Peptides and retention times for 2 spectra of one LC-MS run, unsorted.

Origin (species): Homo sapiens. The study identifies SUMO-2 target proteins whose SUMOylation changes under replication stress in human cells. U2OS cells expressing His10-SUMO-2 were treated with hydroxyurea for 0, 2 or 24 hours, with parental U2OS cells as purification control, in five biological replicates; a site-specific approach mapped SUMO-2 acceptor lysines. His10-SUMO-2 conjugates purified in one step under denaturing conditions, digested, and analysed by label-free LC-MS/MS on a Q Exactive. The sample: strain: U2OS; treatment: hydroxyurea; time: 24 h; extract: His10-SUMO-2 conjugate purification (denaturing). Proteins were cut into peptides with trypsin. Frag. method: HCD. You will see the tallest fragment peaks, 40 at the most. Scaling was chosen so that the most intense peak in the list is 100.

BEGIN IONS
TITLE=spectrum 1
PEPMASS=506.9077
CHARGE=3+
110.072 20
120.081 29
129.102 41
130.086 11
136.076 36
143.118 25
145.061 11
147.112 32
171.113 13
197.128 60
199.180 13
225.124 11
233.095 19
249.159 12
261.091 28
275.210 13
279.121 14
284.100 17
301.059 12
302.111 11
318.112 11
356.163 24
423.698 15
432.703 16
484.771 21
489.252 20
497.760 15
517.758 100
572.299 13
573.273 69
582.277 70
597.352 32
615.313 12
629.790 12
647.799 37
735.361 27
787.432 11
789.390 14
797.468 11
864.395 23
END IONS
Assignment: (pyro)-QLMEGLEYC(cam)HKK
Assignment confidence: near certain
Assignments:
y1+: 147.11
y2+: 275.21
y4+: 572.30
y5+: 735.36
y6+: 864.40
y6++: 432.70
y7++: 489.25
y8++: 517.76
y9++: 582.28
y10++: 647.80
b2+: 225.12
b3+: 356.16
y1-H2O+: 129.10
y1-NH3+: 130.09
y6-H2O++: 423.70
y9-H2O++: 573.27
a2+: 197.13
int. GL-CO: 143.12
int. GL: 171.11
int. ME-CO: 233.10
int. ME: 261.09
int. MEG: 318.11
imm(H): 110.07
imm(Y): 136.08
Eluted at 55.2 min

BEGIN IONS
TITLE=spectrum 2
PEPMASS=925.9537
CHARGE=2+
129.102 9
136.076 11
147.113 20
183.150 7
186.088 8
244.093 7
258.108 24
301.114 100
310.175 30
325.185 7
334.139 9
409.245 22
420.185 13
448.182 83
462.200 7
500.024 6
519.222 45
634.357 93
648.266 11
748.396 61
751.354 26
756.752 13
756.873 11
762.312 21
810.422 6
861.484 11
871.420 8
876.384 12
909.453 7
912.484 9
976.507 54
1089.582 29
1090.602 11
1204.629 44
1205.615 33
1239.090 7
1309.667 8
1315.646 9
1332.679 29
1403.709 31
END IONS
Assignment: (carb)-AADFAQDIDINPGAVYK
Assignment confidence: near certain
Assignments:
y1+: 147.11
y2+: 310.18
y3+: 409.25
y6+: 634.36
y7+: 748.40
y8+: 861.48
y9+: 976.51
y10+: 1089.58
y11+: 1204.63
y12+: 1332.68
y13+: 1403.71
b2+: 186.09
b3+: 301.11
b4+: 448.18
b5+: 519.22
b7+: 762.31
y1-H2O+: 129.10
y12-NH3+: 1315.65
a4+: 420.19
int. QD: 244.09
int. INP: 325.19
int. ADF: 334.14
int. DFAQ: 462.20
imm(Y): 136.08
Eluted at 104.9 min